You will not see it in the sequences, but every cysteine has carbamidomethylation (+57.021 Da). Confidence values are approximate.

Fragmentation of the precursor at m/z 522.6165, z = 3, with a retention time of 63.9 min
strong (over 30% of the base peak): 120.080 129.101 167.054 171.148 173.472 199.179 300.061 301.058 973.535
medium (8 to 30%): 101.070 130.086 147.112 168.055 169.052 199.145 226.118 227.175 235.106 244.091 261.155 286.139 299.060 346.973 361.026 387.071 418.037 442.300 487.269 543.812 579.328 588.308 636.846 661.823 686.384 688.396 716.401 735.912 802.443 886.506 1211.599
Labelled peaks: imm Q (101.07) | imm F (120.08) | y1-H2O (129.10) | y1-NH3 (130.09) | y1 (147.11) | a2 (199.18) | b2 (227.18) | y2 (261.16) | y11-NH3^2+ (661.82) | y6 (688.40) | y7 (802.44) | y10 (1211.60)
Candidates, best first:
  LLQDFFNGKELNK: firm, 99%
Modified residues: none; Molecular formula: C72H112N18O21; Share of listed intensity explained: 32%; Cleavages seen: 6 of 12; Precursor neutral mass: 1564.828 Da; Order not shown by the fragments: D4-F6, G8-L11

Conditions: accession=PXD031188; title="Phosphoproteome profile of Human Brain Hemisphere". Source species: Homo sapiens. The sample: material: brain, cerebellar vermis; hemisphere: right; extract: TiO2 phosphopeptide enrichment. Digestion was done with trypsin. Fragmentation by HCD; spectra measured on Orbitrap Fusion.